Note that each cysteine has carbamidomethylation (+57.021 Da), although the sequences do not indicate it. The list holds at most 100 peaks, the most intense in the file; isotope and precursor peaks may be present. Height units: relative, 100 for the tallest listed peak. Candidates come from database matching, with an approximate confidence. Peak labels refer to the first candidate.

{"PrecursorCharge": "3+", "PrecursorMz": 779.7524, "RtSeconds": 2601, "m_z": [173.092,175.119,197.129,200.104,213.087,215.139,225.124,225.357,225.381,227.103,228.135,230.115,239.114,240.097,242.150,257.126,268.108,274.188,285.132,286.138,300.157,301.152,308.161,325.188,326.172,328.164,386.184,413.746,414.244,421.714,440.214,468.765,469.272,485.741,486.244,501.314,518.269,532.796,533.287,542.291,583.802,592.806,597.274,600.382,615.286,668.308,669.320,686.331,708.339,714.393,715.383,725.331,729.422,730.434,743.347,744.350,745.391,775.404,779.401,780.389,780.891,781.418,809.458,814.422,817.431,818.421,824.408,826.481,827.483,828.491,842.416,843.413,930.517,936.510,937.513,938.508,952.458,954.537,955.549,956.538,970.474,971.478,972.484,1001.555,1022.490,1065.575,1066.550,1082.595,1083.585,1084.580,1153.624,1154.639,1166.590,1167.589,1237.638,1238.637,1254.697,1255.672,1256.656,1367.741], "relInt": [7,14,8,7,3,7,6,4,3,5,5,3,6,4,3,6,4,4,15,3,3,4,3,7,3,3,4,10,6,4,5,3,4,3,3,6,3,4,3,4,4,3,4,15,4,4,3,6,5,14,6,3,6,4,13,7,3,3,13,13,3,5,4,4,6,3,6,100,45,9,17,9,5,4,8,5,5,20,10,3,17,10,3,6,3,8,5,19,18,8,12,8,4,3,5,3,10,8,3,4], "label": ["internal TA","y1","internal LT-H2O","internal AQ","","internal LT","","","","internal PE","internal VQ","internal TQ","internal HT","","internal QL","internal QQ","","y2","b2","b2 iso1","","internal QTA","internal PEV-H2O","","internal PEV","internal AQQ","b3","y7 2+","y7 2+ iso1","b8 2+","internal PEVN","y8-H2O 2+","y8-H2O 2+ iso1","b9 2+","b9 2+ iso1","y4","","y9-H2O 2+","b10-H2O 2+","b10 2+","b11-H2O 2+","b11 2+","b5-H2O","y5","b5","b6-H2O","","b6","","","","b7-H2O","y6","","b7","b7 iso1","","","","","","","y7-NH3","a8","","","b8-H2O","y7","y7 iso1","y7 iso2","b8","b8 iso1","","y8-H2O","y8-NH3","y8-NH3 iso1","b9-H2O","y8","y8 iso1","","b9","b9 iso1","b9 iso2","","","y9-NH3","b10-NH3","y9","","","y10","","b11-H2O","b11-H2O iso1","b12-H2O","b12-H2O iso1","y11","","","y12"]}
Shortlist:
#1 FHTQTAGVQLTAQQPEVNLVR: very strong
Chemical formula: C102H165N31O32
Calculated monoisotopic mass: 2336.2237 Da
Order taken from the database: F1-H2, Q4-T5, N18-L19

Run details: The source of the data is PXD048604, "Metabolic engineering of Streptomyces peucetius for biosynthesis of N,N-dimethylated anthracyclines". The sample material stems from Streptomyces peucetius subsp. caesius. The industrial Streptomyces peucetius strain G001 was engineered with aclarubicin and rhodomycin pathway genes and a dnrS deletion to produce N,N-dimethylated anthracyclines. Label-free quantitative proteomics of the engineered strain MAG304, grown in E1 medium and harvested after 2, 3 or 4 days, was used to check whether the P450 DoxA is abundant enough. enzyme=trypsin. The peptide ions were fragmented by HCD; the mass spectrometer was Q Exactive HF.